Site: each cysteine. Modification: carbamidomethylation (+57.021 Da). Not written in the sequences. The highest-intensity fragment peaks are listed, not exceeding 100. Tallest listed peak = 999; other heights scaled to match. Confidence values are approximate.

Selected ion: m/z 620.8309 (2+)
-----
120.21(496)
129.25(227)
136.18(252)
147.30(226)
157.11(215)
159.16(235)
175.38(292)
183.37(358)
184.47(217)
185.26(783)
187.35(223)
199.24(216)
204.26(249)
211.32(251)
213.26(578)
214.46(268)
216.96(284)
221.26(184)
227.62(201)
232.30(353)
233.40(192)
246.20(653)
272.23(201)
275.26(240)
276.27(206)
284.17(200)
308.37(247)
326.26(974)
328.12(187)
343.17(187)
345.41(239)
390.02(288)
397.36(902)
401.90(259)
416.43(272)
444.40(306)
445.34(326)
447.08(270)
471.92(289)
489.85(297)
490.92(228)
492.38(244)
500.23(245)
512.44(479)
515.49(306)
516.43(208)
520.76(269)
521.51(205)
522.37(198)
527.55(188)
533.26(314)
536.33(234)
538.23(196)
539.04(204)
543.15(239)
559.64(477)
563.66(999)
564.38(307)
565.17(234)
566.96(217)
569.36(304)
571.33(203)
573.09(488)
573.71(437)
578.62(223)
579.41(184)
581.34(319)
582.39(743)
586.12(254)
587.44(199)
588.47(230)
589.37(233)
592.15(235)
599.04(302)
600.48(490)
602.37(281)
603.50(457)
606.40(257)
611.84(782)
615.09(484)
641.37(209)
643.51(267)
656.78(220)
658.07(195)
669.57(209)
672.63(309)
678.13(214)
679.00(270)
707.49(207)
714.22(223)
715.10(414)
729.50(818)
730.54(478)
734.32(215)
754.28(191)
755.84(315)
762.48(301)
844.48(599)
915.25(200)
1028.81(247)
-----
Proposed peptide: DPLADGVEVLGR
Confidence: very high
Mass error: +1.1 ppm | Explained intensity: 32% | Bonds covered: 11 of 11 | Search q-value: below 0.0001 | Protein: Membrane-associated phosphatidylinositol transfer protein 1 (Pitpnm1, O35954) | Taxon: Mus musculus
Assigned peaks:
175.38: y1
185.26: a2
213.26: b2
232.30: y2
308.37: b3-H2O
326.26: b3
345.41: y3
397.36: b4
444.40: y4
512.44: b5
563.66: y11++
569.36: b6
573.71: y5
611.84: p-H2O++
672.63: y6
729.50: y7
730.54: y7 13C
844.48: y8
1028.81: y10

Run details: Organisms in this study: Homo sapiens and Mus musculus. Retinas lysed in urea buffer, FASP trypsin digestion, C18 desalting; TiO2 phosphopeptide enrichment for phospho runs. Nano-LC on 50 cm PepMap C18, Orbitrap Fusion Lumos, data-dependent stepped HCD, label-free quantification. Protein cleavage by trypsin. Precursors were fragmented using HCD; instrument: Orbitrap Fusion Lumos. Fragment masses are of low resolution, good to about 0.5 m/z.